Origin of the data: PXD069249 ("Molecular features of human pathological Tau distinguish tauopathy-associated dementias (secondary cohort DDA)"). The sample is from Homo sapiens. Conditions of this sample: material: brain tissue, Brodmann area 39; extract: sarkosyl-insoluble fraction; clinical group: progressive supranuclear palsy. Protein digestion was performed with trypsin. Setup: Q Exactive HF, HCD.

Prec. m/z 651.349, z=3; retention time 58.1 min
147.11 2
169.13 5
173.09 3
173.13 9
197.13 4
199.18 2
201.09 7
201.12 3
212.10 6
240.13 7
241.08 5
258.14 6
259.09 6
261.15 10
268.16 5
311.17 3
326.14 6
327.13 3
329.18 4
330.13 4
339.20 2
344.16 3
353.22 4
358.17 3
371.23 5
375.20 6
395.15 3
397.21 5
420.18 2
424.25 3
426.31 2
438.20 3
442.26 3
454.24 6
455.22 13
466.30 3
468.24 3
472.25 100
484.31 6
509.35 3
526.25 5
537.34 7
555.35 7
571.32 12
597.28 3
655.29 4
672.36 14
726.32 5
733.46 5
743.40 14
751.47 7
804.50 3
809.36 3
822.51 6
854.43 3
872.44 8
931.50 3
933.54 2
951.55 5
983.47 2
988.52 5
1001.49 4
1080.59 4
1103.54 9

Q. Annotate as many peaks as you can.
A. 147.11 y1 +K, 261.15 y2 +N, 375.20 y3 +N, 472.25 y4 +P, 571.32 y5 +V, 672.36 y6 +T, 743.40 y7 +A, 872.44 y8 +E, 1001.49 y9 +E, 258.14 b2 +EK, 371.23 b3 +L, 484.31 b4 +I, 555.35 b5 +A, 751.47 b7 +PV, 822.51 b8 +A, 951.55 b9 +E, 1080.59 b10 +E, 358.17 y3-NH3, 454.24 y4-H2O, 455.22 y4-NH3, 854.43 y8-H2O, 983.47 y9-H2O, 240.13 b2-H2O, 353.22 b3-H2O, 466.30 b4-H2O, 537.34 b5-H2O, 733.46 b7-H2O, 804.50 b8-H2O, 933.54 b9-H2O, 169.13 int PV-CO, 173.09 int AT, 173.13 int TV-CO, 197.13 int PV, 201.09 int AE, 201.12 int TV, 212.10 int PN, 241.08 int EE-H2O, 259.09 int EE, 268.16 int APV, 311.17 int VPN, 326.14 int PNN, 330.13 int AEE, 339.20 int APVA, 397.21 int PVAE, 426.31 int KLIA, 526.25 int PVAEE

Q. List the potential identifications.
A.
1. EKLIAPVAEEEATVPNNK (prob. 99%)

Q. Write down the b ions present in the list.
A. b2, b3, b4, b5, b7, b8, b9 and b10.

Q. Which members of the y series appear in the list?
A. y1, y2, y3, y4, y5, y6, y7, y8 and y9.

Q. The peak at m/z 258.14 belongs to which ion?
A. The peak at m/z 258.14 is b2: the first 2 residues (EK), charge 1+.

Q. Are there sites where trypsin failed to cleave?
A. n = 1; after K2.